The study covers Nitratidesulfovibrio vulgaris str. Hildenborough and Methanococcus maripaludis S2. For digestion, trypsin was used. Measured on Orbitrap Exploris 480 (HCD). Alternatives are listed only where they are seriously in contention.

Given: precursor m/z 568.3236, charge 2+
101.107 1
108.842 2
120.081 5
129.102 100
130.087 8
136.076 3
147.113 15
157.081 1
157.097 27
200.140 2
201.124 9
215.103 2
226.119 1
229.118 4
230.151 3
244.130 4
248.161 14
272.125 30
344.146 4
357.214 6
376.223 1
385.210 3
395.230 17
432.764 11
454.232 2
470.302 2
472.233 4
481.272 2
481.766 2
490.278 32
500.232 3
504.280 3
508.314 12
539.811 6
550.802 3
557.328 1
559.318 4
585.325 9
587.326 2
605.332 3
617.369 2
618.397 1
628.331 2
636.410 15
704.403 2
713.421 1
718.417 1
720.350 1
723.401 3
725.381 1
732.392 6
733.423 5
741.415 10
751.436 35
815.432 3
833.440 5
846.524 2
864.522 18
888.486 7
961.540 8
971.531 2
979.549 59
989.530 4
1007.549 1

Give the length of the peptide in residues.
Its length is 10 residues.

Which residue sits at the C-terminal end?
Lysine (K)

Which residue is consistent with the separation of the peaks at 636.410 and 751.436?
Measured gap 115.026 versus residue mass 115.027: a match to aspartate (D).

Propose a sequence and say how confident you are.
GVDLDKIFTK
P(correct): 0.99

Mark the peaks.
101.11: immonium K
120.08: immonium F
129.10: a2
130.09: y1-NH3
147.11: y1
157.10: b2
201.12: internal DL-CO
215.10: internal VD
229.12: internal DL
230.15: y2-H2O
244.13: a3
248.16: y2
272.13: b3
344.15: internal DLD
357.21: a4
376.22: y6²⁺
385.21: b4
395.23: y3
432.76: y7²⁺
470.30: internal LDKI
481.27: y8-H2O²⁺
481.77: y8-NH3²⁺
490.28: y8²⁺
500.23: b5
504.28: internal DKIF
508.31: y4
539.81: y9²⁺
559.32: prec-H2O²⁺
618.40: y5-H2O
628.33: b6
636.41: y5
713.42: a7
723.40: b7-H2O
733.42: y6-H2O
741.42: b7
751.44: y6
864.52: y7
888.49: b8
961.54: y8-H2O
979.55: y8
989.53: b9

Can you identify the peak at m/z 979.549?
The m/z 979.549 peak is y8, meaning the last 8 residues (DLDKIFTK), charge 1+.

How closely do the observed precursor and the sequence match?
Error in ppm: +3.7 (calculated m/z 568.3215).